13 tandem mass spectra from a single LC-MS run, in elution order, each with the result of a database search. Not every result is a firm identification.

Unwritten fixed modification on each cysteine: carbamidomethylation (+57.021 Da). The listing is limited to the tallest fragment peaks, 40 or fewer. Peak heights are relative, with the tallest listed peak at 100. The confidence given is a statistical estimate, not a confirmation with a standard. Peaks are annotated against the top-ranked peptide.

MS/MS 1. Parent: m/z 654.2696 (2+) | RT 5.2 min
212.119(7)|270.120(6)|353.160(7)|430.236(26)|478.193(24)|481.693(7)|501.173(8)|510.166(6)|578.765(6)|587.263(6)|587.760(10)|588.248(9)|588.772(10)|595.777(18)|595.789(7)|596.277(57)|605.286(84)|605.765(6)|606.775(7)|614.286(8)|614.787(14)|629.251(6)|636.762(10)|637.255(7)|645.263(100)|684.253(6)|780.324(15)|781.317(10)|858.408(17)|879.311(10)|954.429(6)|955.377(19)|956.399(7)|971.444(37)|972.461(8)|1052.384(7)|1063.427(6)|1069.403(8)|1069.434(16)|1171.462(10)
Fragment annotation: 430.236 (y4); 955.377 (y9); 478.193 (y9++); 971.444 (y10-H3PO4); 1052.384 (y10-NH3); 780.324 (b8-H3PO4); 645.263 (p-H2O++)
Assignment: HTNPSSSS(ph)PGTR
Estimated probability: 60%
Lower-ranked matches: HTNPSSS(ph)SPGTR 15%; HTNPSS(ph)SSPGTR 10%; HTNPS(ph)SSSPGTR 5%
The peaks do not settle the modification site.
Measured neutral mass: 1306.525 Da

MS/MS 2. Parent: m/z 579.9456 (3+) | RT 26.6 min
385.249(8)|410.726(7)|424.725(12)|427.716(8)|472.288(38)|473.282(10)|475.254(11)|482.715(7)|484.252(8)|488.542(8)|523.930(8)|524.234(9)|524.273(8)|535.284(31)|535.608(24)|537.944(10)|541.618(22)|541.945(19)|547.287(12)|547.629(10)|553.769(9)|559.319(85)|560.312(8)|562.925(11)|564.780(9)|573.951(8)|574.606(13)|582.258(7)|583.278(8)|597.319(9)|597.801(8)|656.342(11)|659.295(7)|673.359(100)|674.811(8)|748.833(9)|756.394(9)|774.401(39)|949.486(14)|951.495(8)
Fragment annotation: 385.249 (y3 +IPR); 472.288 (y4 +S); 559.319 (y5 +S); 673.359 (y6 +N); 774.401 (y7 +T); 748.833 (y13++); 597.319 (b5); 482.715 (b8++ +S(ph)SL); 656.342 (y6-NH3); 756.394 (y7-H2O); 674.811 (y12-NH3++); 484.252 (b9-H3PO4++); 524.234 (b9-H2O++); 547.287 (p-H3PO4+++); 573.951 (p-H2O+++)
Assignment: KLMHSS(ph)SLTNSSIPR
Estimated probability: 55%
Lower-ranked matches: KLMHSSS(ph)LTNSSIPR 35%; KLMHS(ph)SSLTNSSIPR 10%
The peaks do not settle the modification site.
Measured neutral mass: 1736.815 Da

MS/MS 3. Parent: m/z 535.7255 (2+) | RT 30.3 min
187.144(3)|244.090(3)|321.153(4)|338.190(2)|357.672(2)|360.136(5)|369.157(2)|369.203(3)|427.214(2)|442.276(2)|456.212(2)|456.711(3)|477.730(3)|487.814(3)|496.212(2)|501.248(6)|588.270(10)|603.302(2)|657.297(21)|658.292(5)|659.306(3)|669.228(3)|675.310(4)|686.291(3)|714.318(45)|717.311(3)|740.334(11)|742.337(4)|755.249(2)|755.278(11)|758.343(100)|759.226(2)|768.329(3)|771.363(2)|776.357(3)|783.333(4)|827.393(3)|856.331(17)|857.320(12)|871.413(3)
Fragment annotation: 501.248 (y3 +YYR); 588.270 (y4 +S); 755.278 (y5 +S(ph)); 856.331 (y6 +T); 321.153 (y2-NH3); 657.297 (y5-H3PO4); 758.343 (y6-H3PO4); 187.144 (a2)
Assignment: TITS(ph)SYYR
Estimated probability: 90%
PTMs: phosphorylation on S4; Chemical formula: C44H68N11O18P; Calculated mass: 1069.4481 Da; Measured neutral mass: 1069.436 Da; Residues the ladder does not order: T1-I2, Y6-R8

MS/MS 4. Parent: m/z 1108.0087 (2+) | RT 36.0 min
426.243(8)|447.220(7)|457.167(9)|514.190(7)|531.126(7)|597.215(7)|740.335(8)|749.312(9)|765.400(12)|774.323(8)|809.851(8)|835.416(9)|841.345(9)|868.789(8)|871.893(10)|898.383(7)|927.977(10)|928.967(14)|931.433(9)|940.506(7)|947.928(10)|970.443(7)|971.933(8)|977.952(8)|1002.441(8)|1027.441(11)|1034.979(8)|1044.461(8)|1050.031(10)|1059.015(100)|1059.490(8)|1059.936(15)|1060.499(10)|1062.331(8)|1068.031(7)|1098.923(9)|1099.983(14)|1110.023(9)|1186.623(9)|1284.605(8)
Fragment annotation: 1186.623 (y13); 927.977 (y20-H3PO4++); 931.433 (b9-H3PO4); 835.416 (b18-H3PO4++); 1059.015 (p-H3PO4++)
Assignment: FDLS(ph)GSRGEAQAAGPSGVSVSR
Estimated probability: 30%
Lower-ranked matches: FDLSGS(ph)RGEAQAAGPSGVSVSR 25%
The peaks do not settle the modification site.
Measured neutral mass: 2214.003 Da

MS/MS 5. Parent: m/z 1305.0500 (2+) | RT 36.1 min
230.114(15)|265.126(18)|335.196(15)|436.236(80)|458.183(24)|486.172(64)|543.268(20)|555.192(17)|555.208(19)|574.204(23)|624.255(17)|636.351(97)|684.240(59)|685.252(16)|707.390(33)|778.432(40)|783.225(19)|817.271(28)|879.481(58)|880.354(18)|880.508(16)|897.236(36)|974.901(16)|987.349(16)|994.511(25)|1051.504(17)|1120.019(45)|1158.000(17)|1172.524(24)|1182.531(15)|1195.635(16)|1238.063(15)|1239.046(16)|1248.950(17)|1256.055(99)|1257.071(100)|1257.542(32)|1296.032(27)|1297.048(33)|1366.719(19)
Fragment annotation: 335.196 (y3 +STK); 436.236 (y4 +T); 636.351 (y6 +SL); 707.390 (y7 +A); 778.432 (y8 +A); 879.481 (y9 +T); 994.511 (y10 +D); 1366.719 (y14); 486.172 (b4); 897.236 (b7 +S(ph)ED); 1172.524 (y23-H2O++); 555.192 (b5-H3PO4); 684.240 (b6-H3PO4); 987.349 (b9-H3PO4); 458.183 (a4); 1256.055 (p-H3PO4++); 1296.032 (p-H2O++); 230.114 (int. GTA)
Assignment: CSTHS(ph)EDSTGTATSLDTAASLTSTK
Estimated probability: 35%
Lower-ranked matches: CSTHSEDS(ph)TGTATSLDTAASLTSTK 25%; CSTHSEDSTGT(ph)ATSLDTAASLTSTK 10%; CSTHSEDST(ph)GTATSLDTAASLTSTK 10%
The peaks do not settle the modification site.
Measured neutral mass: 2608.085 Da

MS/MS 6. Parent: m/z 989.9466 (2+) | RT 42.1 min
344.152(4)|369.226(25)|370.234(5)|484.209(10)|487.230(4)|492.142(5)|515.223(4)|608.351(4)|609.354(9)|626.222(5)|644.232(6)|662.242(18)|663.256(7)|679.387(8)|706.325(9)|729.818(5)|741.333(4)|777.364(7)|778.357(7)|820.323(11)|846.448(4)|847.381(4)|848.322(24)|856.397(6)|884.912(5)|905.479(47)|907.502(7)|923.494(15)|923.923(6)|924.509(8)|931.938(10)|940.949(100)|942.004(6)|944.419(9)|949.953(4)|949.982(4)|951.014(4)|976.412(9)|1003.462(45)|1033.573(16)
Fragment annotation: 369.226 (y3 +PPR); 706.325 (y6 +GLS(ph)); 777.364 (y7 +A); 1003.462 (y9 +PE); 662.242 (b6); 848.322 (b7 +W); 976.412 (b8 +K); 608.351 (y6-H3PO4); 679.387 (y7-H3PO4); 905.479 (y9-H3PO4); 1033.573 (y10-H3PO4); 644.232 (b6-H2O); 820.323 (a7); 940.949 (p-H3PO4++)
Assignment: GLECSDWKPEAGLS(ph)PPR
Estimated probability: 90%
PTMs: phosphorylation on S14; Chemical formula: C82H128N23O30PS; Calculated mass: 1977.8656 Da; Measured neutral mass: 1977.879 Da; Residues the ladder does not order: G1-D6, P9-E10, G12-S14, P15-R17

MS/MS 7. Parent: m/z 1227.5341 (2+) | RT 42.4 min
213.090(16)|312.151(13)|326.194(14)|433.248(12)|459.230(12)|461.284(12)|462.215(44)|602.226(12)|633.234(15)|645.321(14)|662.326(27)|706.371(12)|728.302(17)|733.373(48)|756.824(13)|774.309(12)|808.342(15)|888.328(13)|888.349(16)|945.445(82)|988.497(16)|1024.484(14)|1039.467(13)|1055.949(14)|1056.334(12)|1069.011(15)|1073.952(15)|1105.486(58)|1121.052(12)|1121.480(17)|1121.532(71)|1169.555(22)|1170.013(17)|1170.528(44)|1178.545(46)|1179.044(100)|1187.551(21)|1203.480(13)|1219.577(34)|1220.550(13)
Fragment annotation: 462.215 (y4); 662.326 (y6 +SL); 733.373 (y7 +A); 945.445 (y9 +PD); 1105.486 (y10 +C); 1121.480 (y19++); 1170.013 (y20++ +P); 213.090 (b2 +DP); 312.151 (b3 +V); 645.321 (y6-NH3); 1121.052 (y20-H3PO4++); 1039.467 (b9-H3PO4); 888.349 (b15-NH3++); 1178.545 (p-H3PO4++); 1179.044 (p-H3PO4++ isotope)
Assignment: DPVQCS(ph)RDVVICPDASLEDAK
Estimated probability: 90%
PTMs: phosphorylation on S6; Chemical formula: C97H161N28O40PS2; Calculated mass: 2453.0604 Da; Measured neutral mass: 2453.054 Da; Residues the ladder does not order: Q4-I11, P13-D14, S16-L17, E18-K21

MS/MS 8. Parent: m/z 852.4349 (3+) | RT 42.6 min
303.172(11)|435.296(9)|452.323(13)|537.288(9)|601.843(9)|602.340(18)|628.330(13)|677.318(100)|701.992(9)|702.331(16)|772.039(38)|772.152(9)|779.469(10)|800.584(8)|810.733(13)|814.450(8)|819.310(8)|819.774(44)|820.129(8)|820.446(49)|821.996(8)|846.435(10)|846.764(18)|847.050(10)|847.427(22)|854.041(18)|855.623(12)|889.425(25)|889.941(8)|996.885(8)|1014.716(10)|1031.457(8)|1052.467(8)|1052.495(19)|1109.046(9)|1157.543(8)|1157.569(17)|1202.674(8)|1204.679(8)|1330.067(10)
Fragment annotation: 303.172 (y2 +QR); 537.288 (y4 +PH); 819.310 (y6 +DS(ph)); 1031.457 (y8 +VL); 677.318 (y11++ +PPQ); 1052.495 (y18++); 1109.046 (y19++ +I); 1157.569 (y20++ +P); 772.039 (y20+++); 452.323 (b4); 779.469 (b7 +PET); 1202.674 (b11); 601.843 (b11++); 628.330 (y11-H3PO4++); 435.296 (b4-NH3); 819.774 (p-H3PO4+++); 846.435 (p-H2O+++); 846.764 (p-NH3+++)
Assignment: KIPIPETPPQTPPQVLDS(ph)PHQR
Estimated probability: 90%
PTMs: phosphorylation on S18; Chemical formula: C111H180N31O36P; Calculated mass: 2554.2945 Da; Measured neutral mass: 2554.283 Da; Residues the ladder does not order: K1-I2, P5-T7, P8-T11, P12-Q14, V15-L16, D17-S18, P19-H20, Q21-R22

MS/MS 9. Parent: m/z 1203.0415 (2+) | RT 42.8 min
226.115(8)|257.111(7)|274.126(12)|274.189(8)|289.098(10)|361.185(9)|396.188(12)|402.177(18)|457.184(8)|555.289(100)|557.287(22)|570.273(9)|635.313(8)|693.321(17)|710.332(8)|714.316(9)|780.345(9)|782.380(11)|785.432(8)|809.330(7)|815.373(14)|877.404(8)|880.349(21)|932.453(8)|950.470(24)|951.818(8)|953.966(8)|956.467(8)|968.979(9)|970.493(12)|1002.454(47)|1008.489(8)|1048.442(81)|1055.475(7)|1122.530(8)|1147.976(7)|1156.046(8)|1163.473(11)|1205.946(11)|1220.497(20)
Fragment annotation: 361.185 (y3 +GER); 555.289 (y5 +PP); 809.330 (y7 +SS(ph)); 880.349 (y8 +A); 1048.442 (y10 +PA); 1163.473 (y11 +D); 1220.497 (y12 +G); 1002.454 (y20++); 274.126 (b2 +LC); 402.177 (b3 +Q); 714.316 (b6 +PQS); 815.373 (b7 +T); 782.380 (y8-H3PO4); 950.470 (y10-H3PO4); 1122.530 (y12-H3PO4); 1055.475 (b10-NH3); 289.098 (int. CQ)
Assignment: LCQPQSTGSLLGDPAASS(ph)PPGER
Estimated probability: 95%
Lower-ranked matches: LCQPQSTGSLLGDPAAS(ph)SPPGER 5%
The peaks do not settle the modification site.
PTMs: phosphorylation on S18; Chemical formula: C96H158N29O39PS; Calculated mass: 2404.0730 Da; Measured neutral mass: 2404.068 Da; Residues the ladder does not order: L1-C2, P4-S6, G8-L11, P14-A15, S17-S18, G21-R23

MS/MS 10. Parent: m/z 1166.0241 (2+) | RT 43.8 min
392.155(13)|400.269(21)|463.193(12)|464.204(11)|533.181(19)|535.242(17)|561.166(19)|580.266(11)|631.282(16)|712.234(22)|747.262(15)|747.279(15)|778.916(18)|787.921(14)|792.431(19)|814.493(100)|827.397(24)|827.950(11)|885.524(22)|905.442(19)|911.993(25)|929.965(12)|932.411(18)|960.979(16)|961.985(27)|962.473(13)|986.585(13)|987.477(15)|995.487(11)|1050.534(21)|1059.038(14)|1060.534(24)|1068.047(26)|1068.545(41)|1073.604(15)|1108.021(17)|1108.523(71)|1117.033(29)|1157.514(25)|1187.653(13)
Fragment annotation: 400.269 (y3 +KPR); 814.493 (y7); 885.524 (y8 +A); 986.585 (y9 +T); 1073.604 (y10 +S); 1187.653 (y11 +N); 827.397 (y15++); 960.979 (y18++ +PAV); 827.950 (y16-H3PO4++); 911.993 (y18-H3PO4++); 995.487 (y19-H3PO4++); 561.166 (b5-H2O); 580.266 (b6-H3PO4); 747.279 (b7-H3PO4); 1117.033 (p-H3PO4++); 1157.514 (p-NH3++)
Assignment: ENS(ph)PAVS(ph)PTTNSTAPFGLKPR
Estimated probability: 85%
Lower-ranked matches: ENS(ph)PAVSPTT(ph)NSTAPFGLKPR 10%; ENS(ph)PAVSPT(ph)TNSTAPFGLKPR 5%
The peaks do not settle the modification site.
PTMs: phosphorylation on S3 and phosphorylation on S7; Chemical formula: C94H153N27O38P2; Calculated mass: 2330.0345 Da; Measured neutral mass: 2330.034 Da; Residues the ladder does not order: E1-S3, P4-V6, S7-T10, P15-L18, K19-R21

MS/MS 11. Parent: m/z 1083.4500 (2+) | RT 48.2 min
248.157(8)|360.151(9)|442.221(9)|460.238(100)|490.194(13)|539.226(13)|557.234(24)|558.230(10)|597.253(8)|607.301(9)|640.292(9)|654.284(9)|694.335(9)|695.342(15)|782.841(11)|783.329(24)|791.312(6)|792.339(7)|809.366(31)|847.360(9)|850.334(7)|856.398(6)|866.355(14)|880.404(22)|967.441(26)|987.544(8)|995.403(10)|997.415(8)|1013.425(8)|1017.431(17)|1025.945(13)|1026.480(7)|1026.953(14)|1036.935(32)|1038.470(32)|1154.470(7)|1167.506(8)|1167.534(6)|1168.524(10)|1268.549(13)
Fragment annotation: 248.157 (y2 +TK); 460.238 (y4 +PD); 607.301 (y5 +F); 694.335 (y6 +S); 809.366 (y7 +D); 880.404 (y8 +A); 967.441 (y9 +S); 1038.470 (y10 +A); 1167.506 (y11 +E); 1268.549 (y12 +T); 442.221 (y4-H2O); 792.339 (y7-NH3); 360.151 (b3-NH3)
Assignment: QFTQS(ph)PETEASADSFPDTK
Estimated probability: 98%
PTMs: phosphorylation on S5; Chemical formula: C89H133N22O39P; Calculated mass: 2164.8838 Da; Measured neutral mass: 2164.885 Da; Residues the ladder does not order: Q1-E7, P16-D17, T18-K19

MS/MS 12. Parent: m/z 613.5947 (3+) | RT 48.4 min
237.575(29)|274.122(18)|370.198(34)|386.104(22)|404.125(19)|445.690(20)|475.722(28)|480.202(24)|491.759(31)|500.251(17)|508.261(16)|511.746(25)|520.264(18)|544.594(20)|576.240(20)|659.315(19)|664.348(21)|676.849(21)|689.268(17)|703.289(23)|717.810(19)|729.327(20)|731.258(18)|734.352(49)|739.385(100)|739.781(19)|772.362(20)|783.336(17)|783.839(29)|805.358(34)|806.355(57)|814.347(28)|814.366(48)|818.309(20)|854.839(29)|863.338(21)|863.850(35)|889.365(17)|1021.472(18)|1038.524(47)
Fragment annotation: 500.251 (y4); 475.722 (y8++); 1021.472 (y9 +A); 783.336 (y13++); 863.338 (y14++ +C); 274.122 (b2 +IC); 703.289 (b5 +DQW); 818.309 (b6 +D); 889.365 (b7 +A); 739.385 (y7-H3PO4); 370.198 (y7-H3PO4++); 1038.524 (y10-H3PO4); 676.849 (y12-H3PO4++); 734.352 (y13-H3PO4++); 814.366 (y14-H3PO4++); 854.839 (y14-NH3++); 783.839 (b14-H3PO4++)
Assignment: ICDQWDALGS(ph)LTHSR
Estimated probability: 95%
PTMs: phosphorylation on S10; Chemical formula: C74H116N23O28PS; Calculated mass: 1837.7818 Da; Measured neutral mass: 1837.762 Da; Residues the ladder does not order: D3-W5, L8-L11, T12-R15

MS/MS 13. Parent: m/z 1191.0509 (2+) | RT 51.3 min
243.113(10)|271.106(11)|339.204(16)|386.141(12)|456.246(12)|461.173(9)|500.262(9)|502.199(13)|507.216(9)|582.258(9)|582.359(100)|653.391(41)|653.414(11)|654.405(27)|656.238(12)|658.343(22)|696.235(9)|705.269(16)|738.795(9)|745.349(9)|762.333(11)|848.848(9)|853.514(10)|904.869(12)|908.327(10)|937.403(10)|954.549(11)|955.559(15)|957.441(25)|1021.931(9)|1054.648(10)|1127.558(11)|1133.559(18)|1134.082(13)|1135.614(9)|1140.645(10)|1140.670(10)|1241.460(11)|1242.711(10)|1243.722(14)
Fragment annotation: 582.359 (y5); 653.391 (y6 +A); 853.514 (y8 +SL); 954.549 (y9 +T); 1140.670 (y11 +SV); 1241.460 (b11); 656.238 (b6-H3PO4); 339.204 (int. PLQ)
Assignment: CPQNS(ph)SGETVTSVTSLAPLQPK
Estimated probability: 25%
Lower-ranked matches: CPQNSS(ph)GETVTSVTSLAPLQPK 25%; CPQNSSGET(ph)VTSVTSLAPLQPK 15%; CPQNSSGETVT(ph)SVTSLAPLQPK 15%
The peaks do not settle the modification site.
Measured neutral mass: 2380.087 Da

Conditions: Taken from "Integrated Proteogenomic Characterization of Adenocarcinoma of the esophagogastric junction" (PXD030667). Biological source: Homo sapiens. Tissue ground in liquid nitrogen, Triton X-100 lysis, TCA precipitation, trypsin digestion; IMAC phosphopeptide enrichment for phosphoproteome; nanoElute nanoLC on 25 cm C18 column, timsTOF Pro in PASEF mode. The digestion used trypsin.